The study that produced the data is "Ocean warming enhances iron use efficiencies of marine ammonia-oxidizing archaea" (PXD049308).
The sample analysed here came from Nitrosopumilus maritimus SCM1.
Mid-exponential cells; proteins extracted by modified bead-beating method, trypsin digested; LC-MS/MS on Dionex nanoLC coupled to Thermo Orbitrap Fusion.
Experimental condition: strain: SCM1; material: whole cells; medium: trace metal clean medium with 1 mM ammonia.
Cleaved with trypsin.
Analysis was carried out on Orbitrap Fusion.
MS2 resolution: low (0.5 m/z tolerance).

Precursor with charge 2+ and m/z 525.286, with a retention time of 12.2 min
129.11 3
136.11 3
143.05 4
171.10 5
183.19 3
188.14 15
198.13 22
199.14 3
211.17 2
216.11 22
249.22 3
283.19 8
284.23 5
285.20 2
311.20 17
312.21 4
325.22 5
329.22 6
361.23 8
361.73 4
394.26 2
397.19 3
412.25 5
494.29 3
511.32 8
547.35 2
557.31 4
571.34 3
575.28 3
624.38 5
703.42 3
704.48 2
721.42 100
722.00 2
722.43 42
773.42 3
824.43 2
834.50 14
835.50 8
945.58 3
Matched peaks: 397.19 y(3)+, 624.38 y(5)+, 721.42 y(6)+, 361.23 y(6)++, 834.50 y(7)+, 216.11 b(2)+, 329.22 b(3)+, 129.11 y(1)-H2O+, 494.29 y(4)-NH3+, 703.42 y(6)-H2O+, 198.13 b(2)-H2O+, 311.20 b(3)-H2O+, 188.14 a(2)+, 136.11 Y immonium, 835.50 y(7)+ M+1
Potential peptides:
- NTIPINSYK (0.99)
Molecular formula: C47H76N12O15; Calculated monoisotopic mass: 1048.5553 Da; Bonds covered: 4 of 8; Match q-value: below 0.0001; Protein: Uncharacterized protein (Nmar_0335, A9A447); Organism: Nitrosopumilus maritimus; Measured neutral mass: 1048.557 Da